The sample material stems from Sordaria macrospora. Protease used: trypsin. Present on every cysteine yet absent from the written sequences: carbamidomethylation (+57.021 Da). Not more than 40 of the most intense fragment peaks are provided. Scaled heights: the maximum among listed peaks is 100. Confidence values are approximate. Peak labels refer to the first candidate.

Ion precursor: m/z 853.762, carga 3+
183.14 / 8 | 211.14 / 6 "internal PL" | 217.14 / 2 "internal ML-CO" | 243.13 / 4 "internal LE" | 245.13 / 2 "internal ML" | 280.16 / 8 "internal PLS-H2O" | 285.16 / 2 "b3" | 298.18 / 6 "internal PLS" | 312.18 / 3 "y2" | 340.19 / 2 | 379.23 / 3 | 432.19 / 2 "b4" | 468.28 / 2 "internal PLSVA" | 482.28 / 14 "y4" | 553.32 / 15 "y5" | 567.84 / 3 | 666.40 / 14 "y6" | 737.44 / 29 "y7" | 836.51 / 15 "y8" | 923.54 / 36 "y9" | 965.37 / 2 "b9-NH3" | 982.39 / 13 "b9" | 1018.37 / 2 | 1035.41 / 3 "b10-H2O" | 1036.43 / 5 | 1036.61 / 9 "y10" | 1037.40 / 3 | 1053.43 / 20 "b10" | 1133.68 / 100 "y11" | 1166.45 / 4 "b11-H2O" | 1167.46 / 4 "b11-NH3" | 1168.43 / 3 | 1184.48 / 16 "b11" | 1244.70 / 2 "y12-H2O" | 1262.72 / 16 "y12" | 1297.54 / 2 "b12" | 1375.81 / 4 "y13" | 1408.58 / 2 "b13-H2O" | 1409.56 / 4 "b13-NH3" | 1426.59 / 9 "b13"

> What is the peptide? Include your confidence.
IGNM[+15.9949]SYENGAMLEPLSVALAGLHR
Chance of being right: 99%